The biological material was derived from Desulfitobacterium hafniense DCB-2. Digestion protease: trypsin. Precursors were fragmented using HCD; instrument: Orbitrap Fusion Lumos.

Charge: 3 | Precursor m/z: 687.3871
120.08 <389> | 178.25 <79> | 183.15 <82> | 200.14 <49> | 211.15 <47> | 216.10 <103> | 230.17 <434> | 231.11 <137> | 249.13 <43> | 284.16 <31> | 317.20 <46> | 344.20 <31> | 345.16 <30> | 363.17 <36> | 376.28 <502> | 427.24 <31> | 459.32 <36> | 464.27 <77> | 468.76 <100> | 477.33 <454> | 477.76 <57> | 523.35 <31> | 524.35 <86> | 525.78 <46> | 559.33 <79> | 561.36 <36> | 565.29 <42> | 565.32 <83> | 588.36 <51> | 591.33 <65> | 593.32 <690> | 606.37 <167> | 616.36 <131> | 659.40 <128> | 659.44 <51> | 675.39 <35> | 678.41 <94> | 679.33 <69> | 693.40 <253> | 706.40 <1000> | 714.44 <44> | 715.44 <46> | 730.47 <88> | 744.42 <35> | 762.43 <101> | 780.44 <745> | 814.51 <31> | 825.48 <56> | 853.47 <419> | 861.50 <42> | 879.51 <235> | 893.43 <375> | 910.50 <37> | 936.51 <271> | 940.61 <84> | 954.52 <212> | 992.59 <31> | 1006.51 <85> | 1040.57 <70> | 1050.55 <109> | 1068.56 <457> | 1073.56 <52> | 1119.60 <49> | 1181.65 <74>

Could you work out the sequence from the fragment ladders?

The 3+ precursor at m/z 687.3871 corresponds to a neutral mass of 2059.139 Da.

Series: y; read from: C-terminus; start: water plus a proton (19.018):
y1 376.28: +357.26 = K(+229.16)
y2 477.33: +101.05 = T
y3 606.37: +129.04 = E
y4 693.40: +87.03 = S
y5 780.44: +87.04 = S
y6 879.51: +99.07 = V
y7 992.59: +113.08 = L/I
Remainder from the last y ion to MH+: 1067.56 = an unread stretch

Stepping through the b ions from the N-terminus, beginning from a proton (1.007):
b1 317.20: +316.19 = S with the terminal +229.16
b2 464.27: +147.07 = F
b3 593.32: +129.05 = E
b4 706.40: +113.08 = L/I
b5 853.47: +147.07 = F
b6 954.52: +101.05 = T
b7 1068.56: +114.04 = N
b8 1181.65: +113.09 = L/I

Match = [TMT6plex]-SFEIFTNLVSSETK[TMT6plex], mass (calc.) = 2059.124 Da. Caveat: nothing in these steps tells L from I.

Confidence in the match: confident
Peak labels:
* 120.08 = F immonium
* 216.10 = internal TN
* 230.17 = tag ion
* 231.11 = internal FT-H2O
* 249.13 = internal FT
* 317.20 = b1
* 345.16 = internal FTN-H2O
* 363.17 = internal FTN
* 376.28 = y1
* 459.32 = y2-H2O
* 464.27 = b2
* 477.33 = y2
* 565.32 = a3
* 588.36 = y3-H2O
* 593.32 = b3
* 606.37 = y3
* 675.39 = y4-H2O
* 678.41 = a4
* 693.40 = y4
* 706.40 = b4
* 762.43 = y5-H2O
* 780.44 = y5
* 825.48 = a5
* 853.47 = b5
* 861.50 = y6-H2O
* 879.51 = y6
* 936.51 = b6-H2O
* 954.52 = b6
* 992.59 = y7
* 1040.57 = a7
* 1050.55 = b7-H2O
* 1068.56 = b7
* 1181.65 = b8